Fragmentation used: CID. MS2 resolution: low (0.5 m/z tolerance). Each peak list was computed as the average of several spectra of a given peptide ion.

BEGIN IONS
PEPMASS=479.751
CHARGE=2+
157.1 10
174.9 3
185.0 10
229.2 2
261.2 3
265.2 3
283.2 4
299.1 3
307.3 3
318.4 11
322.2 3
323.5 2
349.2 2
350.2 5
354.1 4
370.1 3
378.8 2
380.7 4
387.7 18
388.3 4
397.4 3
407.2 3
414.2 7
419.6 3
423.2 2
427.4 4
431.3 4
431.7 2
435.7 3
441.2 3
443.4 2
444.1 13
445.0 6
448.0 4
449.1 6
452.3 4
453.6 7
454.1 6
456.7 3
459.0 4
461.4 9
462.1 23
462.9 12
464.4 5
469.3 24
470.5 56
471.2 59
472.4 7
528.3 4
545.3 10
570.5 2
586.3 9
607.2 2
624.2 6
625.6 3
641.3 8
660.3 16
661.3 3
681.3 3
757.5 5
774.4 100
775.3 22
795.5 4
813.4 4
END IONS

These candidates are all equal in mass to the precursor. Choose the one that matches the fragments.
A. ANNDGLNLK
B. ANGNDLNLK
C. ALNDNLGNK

C. The b and y ions that match come to 3 for A, 3 for B and 13 for C.

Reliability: high, 99%
Peak labels: a2 at 157.1 | b2 at 185.0 | y2 at 261.2 | b3 at 299.1 | y7^2 at 387.7 | y4 at 431.3 | y8^2 at 444.1 | parent-H2O^2 at 471.2 | y5 at 545.3 | b6-NH3 at 624.2 | b6 at 641.3 | y6 at 660.3 | y6 13C at 661.3 | b7-NH3 at 681.3 | y7 at 774.4 | y7 13C at 775.3